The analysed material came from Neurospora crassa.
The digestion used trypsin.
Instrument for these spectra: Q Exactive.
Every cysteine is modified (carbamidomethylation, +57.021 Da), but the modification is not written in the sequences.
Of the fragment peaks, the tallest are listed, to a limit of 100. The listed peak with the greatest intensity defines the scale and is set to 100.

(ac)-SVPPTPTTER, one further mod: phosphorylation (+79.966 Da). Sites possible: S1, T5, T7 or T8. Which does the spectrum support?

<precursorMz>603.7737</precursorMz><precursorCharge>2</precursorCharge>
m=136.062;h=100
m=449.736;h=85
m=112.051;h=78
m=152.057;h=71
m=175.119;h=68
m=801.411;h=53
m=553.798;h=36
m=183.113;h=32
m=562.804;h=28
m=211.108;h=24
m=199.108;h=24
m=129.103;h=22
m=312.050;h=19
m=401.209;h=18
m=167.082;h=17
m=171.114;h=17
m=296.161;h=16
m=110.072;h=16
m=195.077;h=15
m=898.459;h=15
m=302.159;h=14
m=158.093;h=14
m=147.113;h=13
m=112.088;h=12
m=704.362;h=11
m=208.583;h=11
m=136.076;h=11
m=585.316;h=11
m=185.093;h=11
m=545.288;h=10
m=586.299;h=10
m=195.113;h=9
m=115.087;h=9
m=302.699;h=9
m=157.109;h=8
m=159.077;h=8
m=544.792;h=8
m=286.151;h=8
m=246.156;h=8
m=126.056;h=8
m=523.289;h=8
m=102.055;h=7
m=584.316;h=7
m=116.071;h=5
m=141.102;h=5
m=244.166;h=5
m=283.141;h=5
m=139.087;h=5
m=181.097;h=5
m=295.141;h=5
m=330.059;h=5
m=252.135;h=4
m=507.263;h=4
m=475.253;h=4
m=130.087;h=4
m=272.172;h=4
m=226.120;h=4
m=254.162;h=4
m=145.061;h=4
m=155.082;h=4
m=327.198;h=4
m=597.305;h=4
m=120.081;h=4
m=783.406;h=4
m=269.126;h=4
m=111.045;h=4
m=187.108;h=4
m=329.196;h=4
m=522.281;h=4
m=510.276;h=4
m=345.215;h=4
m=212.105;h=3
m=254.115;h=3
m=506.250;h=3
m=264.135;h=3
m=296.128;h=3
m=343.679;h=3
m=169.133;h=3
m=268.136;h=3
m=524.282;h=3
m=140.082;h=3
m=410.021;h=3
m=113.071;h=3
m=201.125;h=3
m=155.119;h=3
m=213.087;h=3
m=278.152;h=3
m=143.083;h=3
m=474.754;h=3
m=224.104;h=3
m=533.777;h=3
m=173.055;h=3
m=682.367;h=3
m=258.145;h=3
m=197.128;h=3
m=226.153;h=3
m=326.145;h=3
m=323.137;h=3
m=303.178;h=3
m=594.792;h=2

The modification resides on S1; written in full, (ac)-S(ph)VPPTPTTER. Agreement with y7^2 at 401.209, y8^2 at 449.736 and y7 at 801.411 is found for S1 but not for T5. It is S1, and not T7, that fits y7^2 at 401.209, y8^2 at 449.736 and y7 at 801.411. On the basis of y7^2 at 401.209, y8^2 at 449.736 and y7 at 801.411, the site that fits is S1, not T8.

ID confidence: 99%
Fragment assignments: 102.055 imm(E) | 112.088 imm(R-NH3) | 157.109 y1-H2O | 158.093 y1-NH3 | 175.119 y1 | 211.108 b2-H3PO4 | 278.152 int PPT-H2O | 286.151 y2-H2O | 296.161 int PPT | 302.159 y5^2 | 343.679 y6-H2O^2 | 401.209 y7^2 | 449.736 y8^2 | 704.362 y6 | 783.406 y7-H2O | 801.411 y7 | 898.459 y8